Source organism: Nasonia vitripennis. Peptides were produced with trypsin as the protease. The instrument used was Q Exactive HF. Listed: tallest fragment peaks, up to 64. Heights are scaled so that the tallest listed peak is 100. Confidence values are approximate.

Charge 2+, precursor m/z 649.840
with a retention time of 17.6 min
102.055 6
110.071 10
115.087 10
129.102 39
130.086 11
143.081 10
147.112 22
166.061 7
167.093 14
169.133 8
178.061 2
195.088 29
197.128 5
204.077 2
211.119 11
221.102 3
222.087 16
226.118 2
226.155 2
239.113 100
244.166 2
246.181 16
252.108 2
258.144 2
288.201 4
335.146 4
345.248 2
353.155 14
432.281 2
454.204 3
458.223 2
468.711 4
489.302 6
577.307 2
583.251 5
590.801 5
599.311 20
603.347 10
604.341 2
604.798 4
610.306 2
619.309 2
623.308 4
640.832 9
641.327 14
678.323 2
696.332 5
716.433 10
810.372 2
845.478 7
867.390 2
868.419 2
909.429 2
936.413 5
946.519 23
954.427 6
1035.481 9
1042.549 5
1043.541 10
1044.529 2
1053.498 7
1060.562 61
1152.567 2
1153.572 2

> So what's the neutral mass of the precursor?
Neutral mass: 1297.665 Da; formula: (m/z − 1.00728) × 2.

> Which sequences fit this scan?
THNTEINGSVVK
P(correct): 0.99

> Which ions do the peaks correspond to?
102.06	imm. E
110.07	imm. H
129.10	y(1)-H2O
130.09	y(1)-NH3
147.11	y(1)
211.12	a(2)
221.10	b(2)-H2O
239.11	b(2)
246.18	y(2)
252.11	internal-HN
335.15	b(3)-H2O
345.25	y(3)
353.16	b(3)
432.28	y(4)
454.20	b(4)
458.22	internal-NTEI
468.71	b(9)-H2O^2+
489.30	y(5)
583.25	b(5)
590.80	y(11)-NH3^2+
599.31	y(11)^2+
603.35	y(6)
640.83	p-H2O^2+
641.33	p-NH3^2+
678.32	b(6)-H2O
696.33	b(6)
716.43	y(7)
810.37	b(7)
845.48	y(8)
867.39	b(8)
936.41	b(9)-H2O
946.52	y(9)
954.43	b(9)
1035.48	b(10)-H2O
1042.55	y(10)-H2O
1043.54	y(10)-NH3
1053.50	b(10)
1060.56	y(10)
1152.57	b(11)
1153.57	b(11) M+1

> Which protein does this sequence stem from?
RRM domain-containing protein (A0A7M7T9T2), residues 263 to 274.

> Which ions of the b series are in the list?
b2, b3, b4, b5, b6, b7, b8, b9, b10 and b11.

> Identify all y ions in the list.
y1, y2, y3, y4, y5, y6, y7, y8, y9, y10 and y11.